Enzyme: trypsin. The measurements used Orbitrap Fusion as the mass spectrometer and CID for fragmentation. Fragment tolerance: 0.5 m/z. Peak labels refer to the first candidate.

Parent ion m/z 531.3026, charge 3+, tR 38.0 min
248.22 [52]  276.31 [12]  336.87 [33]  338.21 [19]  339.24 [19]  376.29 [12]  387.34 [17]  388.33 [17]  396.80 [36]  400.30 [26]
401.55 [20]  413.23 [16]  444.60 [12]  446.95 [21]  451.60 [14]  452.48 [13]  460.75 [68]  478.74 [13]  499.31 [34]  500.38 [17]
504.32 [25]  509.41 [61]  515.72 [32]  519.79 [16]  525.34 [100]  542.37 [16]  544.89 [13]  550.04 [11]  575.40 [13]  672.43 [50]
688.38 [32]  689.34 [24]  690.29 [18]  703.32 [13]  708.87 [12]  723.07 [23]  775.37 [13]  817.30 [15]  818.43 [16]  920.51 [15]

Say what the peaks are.
525.34 prec-H2O³⁺, 460.75 b7²⁺, 509.41 b8²⁺ or b3, 672.43 y5, 396.80 b6²⁺, 336.87 y5²⁺, 504.32 y3, 339.24 b5²⁺, 542.37 y9²⁺, 920.51 b7, 575.40 y4, 544.89 b9²⁺, 376.29 y1

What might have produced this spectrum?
{"(+229.16)-AAHPADQPAGAK(+229.16)": "99%"}

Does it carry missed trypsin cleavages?
No site was missed.